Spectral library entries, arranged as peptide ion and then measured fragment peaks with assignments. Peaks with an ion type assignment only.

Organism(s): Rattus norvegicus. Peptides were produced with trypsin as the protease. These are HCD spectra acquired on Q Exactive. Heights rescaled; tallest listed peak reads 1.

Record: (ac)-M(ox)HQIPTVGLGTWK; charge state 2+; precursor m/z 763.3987
147.113 <0.24> y1
159.092 <0.25> imm(W)
263.112 <0.09> b2-CH4SO
316.165 <0.09> y2-NH3
327.112 <0.12> b2
333.186 <0.08> y2
379.208 <0.08> internal HQI
391.172 <0.23> b3-CH4SO
455.170 <0.66> b3
491.264 <0.13> y4
504.256 <0.16> b4-CH4SO
568.254 <0.30> b4
661.361 <0.14> y6
940.513 <0.13> y9-H2O
958.536 <1.00> y9
1071.608 <0.24> y10
Estimated confidence: near certain

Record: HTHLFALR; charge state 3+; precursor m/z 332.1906
158.092 <0.29> y1-NH3
175.119 <1.00> y1
211.120 <0.04> a2
221.103 <0.07> b2-H2O
239.114 <0.21> b2
245.133 <0.04> b4^2
271.175 <0.11> y2-NH3
288.203 <0.18> y2
342.214 <0.04> y3-NH3
352.197 <0.04> internal THL
358.161 <0.09> b3-H2O
359.240 <0.57> y3
376.172 <0.22> b3
489.260 <0.05> b4
506.307 <0.61> y4
619.394 <0.11> y5
Estimated confidence: near certain